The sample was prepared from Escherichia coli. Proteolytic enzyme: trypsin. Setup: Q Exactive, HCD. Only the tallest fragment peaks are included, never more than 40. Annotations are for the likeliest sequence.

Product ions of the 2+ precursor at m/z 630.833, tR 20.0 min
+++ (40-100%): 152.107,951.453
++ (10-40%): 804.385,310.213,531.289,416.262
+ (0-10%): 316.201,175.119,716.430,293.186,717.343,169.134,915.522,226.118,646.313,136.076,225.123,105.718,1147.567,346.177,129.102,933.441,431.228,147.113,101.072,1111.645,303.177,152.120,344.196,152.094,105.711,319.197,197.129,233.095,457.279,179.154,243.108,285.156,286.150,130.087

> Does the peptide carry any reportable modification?
Yes. Mods: crotonylation on K2.

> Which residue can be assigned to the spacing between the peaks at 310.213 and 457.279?
For a gap of 147.066, the match is phenylalanine (F), with residue mass 147.068.

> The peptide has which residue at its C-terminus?
Arginine, i.e. R.

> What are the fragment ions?
y1 +R (175.12), y2 +Q (303.18), y3 +I (416.26), y4 +D (531.29), y5 +D (646.31), y7 +SA (804.39), y8 +F (951.45), y9 +K[Crotonyl] (1147.57), b2 +IK[Crotonyl] (310.21), b3 +F (457.28), y2-NH3 (286.15), y8-H2O (933.44), b2-NH3 (293.19), internal-K[Crotonyl]F-CO (316.20), internal-K[Crotonyl]F (344.20), internal-K[Crotonyl]FS (431.23), immonium Q (101.07)

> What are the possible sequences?
  IK[Crotonyl]FSADDIQR (confidence 99%)

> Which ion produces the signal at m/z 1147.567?
The peak at m/z 1147.567 is y9: the last 9 residues (KFSADDIQR), charge 1+.

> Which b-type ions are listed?
b2 and b3.

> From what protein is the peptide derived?
PTS system galactitol-specific EIIC component (gatC, P69832), residues 207 to 216; number of other genes with the same peptide: 1.